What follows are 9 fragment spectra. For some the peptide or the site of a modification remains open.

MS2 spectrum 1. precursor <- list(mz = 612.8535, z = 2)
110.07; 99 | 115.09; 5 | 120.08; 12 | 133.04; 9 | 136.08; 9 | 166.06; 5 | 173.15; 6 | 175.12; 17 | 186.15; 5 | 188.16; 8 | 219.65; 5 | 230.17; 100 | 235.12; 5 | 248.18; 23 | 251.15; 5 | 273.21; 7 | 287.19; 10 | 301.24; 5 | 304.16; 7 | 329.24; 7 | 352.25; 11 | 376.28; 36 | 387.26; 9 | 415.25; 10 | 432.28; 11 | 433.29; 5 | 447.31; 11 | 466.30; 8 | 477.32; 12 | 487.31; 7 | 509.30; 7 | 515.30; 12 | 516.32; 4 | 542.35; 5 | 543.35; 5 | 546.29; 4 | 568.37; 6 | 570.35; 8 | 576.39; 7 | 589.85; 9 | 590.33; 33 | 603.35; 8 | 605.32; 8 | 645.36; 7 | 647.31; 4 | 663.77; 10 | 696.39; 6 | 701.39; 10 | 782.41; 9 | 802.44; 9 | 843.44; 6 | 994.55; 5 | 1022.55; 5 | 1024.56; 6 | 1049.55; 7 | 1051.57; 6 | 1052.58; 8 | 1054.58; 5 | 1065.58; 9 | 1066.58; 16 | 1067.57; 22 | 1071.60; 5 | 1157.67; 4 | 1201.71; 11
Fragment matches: no assignments
Best candidate: unidentified

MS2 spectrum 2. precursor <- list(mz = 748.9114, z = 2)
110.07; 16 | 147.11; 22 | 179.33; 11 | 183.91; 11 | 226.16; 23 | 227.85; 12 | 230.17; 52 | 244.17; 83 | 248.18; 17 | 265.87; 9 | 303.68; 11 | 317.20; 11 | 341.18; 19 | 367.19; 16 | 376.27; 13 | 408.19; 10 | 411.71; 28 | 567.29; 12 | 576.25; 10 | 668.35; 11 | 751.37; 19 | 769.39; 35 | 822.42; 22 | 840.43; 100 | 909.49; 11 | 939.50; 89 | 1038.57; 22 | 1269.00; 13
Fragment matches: no assignments
Best candidate: unidentified

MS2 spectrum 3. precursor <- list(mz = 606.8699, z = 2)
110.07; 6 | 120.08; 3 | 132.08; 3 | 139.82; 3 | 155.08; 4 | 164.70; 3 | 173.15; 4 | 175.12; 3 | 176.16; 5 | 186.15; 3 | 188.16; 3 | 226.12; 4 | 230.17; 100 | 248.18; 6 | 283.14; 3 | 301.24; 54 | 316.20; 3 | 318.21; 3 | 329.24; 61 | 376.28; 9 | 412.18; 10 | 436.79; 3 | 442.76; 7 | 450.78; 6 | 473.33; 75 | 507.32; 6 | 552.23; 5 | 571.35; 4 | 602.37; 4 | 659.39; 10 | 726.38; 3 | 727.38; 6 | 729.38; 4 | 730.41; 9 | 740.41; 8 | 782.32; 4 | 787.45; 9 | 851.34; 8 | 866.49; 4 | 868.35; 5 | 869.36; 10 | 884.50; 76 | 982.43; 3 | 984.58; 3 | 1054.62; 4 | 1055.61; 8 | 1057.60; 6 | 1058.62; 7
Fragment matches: 376.28 y1 +K[TMT6plex] | 473.33 y2 +P | 602.37 y3 +E | 659.39 y4 +G | 787.45 y6 +GA | 884.50 y7 +P | 442.76 y7++ | 329.24 b1 +[TMT6plex]-V | 740.41 b6 | 866.49 y7-H2O | 301.24 a1 | 155.08 int PG | 226.12 int PGA | 283.14 int PGAG | 412.18 int PGAGE | 230.17 cleaved tag
Best candidate: [TMT6plex]-VPGAGEPK[TMT6plex] [good, 85%]
Monoisotopic mass: 1211.7280 Da
Precursor mass error: -2.2 ppm
Bonds covered: 6 of 7
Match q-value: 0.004
Protein match: Cathepsin F (CTSF, Q9UBX1)
Order taken from the database: G3-A4

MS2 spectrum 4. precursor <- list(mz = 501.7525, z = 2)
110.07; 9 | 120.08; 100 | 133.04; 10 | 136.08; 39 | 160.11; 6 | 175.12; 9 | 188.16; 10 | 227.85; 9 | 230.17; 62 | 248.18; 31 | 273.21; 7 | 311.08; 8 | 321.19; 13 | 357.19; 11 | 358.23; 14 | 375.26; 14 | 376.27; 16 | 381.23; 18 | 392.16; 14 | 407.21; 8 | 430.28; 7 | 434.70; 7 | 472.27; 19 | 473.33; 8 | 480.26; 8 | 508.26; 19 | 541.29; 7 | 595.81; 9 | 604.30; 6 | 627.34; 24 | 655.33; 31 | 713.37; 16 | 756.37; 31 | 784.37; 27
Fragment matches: no assignments
Best candidate: unassigned

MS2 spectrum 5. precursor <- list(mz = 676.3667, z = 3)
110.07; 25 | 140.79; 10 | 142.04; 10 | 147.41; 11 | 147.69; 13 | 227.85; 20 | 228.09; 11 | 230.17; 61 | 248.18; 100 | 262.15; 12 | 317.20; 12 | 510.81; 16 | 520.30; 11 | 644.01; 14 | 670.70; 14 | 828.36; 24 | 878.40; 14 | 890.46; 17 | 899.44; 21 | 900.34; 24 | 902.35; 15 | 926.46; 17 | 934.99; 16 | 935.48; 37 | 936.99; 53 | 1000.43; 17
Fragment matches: no assignments
Best candidate: unknown

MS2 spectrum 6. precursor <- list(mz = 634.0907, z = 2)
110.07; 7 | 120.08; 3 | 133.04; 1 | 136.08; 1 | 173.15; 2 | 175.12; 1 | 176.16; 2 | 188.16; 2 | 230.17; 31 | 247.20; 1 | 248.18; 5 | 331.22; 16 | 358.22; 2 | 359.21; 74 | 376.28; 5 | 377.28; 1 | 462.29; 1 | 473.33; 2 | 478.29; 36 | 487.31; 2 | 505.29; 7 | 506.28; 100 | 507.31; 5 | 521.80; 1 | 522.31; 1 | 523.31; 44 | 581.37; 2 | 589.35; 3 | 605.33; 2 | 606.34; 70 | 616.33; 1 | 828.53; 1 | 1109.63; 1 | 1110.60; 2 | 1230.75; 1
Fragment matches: no assignments
Best candidate: no reliable match

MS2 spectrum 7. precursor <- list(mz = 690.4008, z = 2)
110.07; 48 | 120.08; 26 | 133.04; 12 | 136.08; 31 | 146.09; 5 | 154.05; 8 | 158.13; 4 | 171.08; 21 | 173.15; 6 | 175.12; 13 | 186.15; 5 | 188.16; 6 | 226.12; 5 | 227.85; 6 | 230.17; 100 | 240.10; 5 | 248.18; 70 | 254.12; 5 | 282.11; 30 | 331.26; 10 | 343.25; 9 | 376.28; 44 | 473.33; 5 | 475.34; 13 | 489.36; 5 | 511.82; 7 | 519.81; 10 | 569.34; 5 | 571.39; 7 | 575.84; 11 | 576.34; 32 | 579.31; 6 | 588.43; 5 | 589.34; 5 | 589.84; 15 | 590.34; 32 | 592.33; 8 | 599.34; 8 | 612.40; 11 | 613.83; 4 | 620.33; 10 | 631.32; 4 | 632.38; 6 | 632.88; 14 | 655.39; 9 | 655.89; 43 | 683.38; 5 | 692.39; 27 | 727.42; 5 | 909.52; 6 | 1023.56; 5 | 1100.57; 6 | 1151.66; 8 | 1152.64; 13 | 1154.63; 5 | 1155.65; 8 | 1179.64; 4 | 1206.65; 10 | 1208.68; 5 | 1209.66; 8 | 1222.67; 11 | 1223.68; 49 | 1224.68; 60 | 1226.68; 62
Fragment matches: no assignments
Best candidate: no reliable match

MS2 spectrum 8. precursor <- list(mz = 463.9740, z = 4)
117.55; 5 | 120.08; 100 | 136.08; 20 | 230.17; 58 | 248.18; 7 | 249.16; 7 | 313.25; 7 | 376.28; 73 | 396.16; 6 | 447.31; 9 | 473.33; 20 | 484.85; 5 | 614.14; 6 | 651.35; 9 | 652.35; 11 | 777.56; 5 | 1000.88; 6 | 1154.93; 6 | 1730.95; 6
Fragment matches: no assignments
Best candidate: not identified

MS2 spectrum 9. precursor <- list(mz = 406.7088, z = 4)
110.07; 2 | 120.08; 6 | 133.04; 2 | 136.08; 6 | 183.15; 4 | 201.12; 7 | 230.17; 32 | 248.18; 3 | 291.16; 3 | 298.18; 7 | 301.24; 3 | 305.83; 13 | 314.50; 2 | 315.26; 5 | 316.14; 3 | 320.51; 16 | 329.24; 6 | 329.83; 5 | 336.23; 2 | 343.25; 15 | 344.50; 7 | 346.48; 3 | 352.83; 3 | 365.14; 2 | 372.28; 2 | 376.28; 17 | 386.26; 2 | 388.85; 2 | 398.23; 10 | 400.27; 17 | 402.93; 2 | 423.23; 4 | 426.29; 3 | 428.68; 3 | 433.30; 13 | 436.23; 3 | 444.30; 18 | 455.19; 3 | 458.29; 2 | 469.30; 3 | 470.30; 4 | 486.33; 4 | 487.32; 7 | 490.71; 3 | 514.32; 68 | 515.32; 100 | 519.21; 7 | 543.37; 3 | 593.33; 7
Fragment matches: no assignments
Best candidate: unidentified

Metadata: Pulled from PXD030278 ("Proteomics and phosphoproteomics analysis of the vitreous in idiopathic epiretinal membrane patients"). Species sampled: Homo sapiens. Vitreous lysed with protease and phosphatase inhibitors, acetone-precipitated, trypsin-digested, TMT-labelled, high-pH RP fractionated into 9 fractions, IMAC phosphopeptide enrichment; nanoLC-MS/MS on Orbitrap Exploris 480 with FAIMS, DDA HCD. The sample: material: vitreous humor. The protease used was trypsin. Fragmentation was carried out by HCD, with Orbitrap Exploris 480 as the instrument.